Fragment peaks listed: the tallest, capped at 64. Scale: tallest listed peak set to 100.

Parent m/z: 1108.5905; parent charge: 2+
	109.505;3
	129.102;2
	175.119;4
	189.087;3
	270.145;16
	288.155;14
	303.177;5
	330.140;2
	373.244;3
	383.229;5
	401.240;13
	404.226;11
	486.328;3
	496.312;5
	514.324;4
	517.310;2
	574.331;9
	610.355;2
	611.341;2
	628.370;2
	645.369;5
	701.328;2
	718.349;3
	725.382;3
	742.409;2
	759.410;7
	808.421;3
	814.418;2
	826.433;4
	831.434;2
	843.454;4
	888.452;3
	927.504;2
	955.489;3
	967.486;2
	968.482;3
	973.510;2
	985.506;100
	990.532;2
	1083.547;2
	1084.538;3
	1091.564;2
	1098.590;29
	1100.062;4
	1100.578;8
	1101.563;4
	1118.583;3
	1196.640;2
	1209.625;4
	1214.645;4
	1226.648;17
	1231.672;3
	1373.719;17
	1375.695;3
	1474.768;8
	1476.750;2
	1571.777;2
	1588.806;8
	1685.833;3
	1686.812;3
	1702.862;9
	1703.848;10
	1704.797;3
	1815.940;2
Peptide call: TSVLLNNTFQLPENAGITGAR
Confidence: 0.99
Mods: none | Elemental formula: C96H158N28O32 | Theoretical neutral mass: 2215.1597 Da | Error: +3.0 ppm | Matched intensity: 85% | Bonds covered: 18 of 20 | Organism: Akkermansia muciniphila | Observed mass: 2215.166 Da | Residues whose order the peaks leave open: T1-S2, G19-A20
Peak annotations: y1 at 175.119 | y3 at 303.177 | y4 at 404.226 | y5 at 517.310 | y6 at 574.331 | y7 at 645.369 | y8 at 759.410 | y9 at 888.452 | y10 at 985.506 | y11 at 1098.590 | y12 at 1226.648 | y13 at 1373.719 | y14 at 1474.768 | y15 at 1588.806 | y16 at 1702.862 | y17 at 1815.940 | b2 at 189.087 | b3 at 288.155 | b4 at 401.240 | b5 at 514.324 | b6 at 628.370 | b7 at 742.409 | b8 at 843.454 | b9 at 990.532 | b10 at 1118.583 | b11 at 1231.672 | y10-NH3 at 968.482 | y12-NH3 at 1209.625 | y16-NH3 at 1685.833 | b3-H2O at 270.145 | b4-H2O at 383.229 | b5-H2O at 496.312 | b6-H2O at 610.355 | b6-NH3 at 611.341 | b7-NH3 at 725.382 | b8-NH3 at 826.433 | b10-H2O at 1100.578 | b10-NH3 at 1101.563 | b11-NH3 at 1214.645 | a4 at 373.244 | a5 at 486.328 | int NNT at 330.140

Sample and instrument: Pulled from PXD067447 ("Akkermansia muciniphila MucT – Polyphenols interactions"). Species sampled: Akkermansia muciniphila ATCC BAA-835. Recorded for this sample: strain: MucT (ATCC BAA-835); material: cells; medium: basal medium; treatment: vehicle control; time: 21 h. Protein digestion was performed with trypsin. Spectra from Orbitrap Exploris 480, fragmentation method HCD.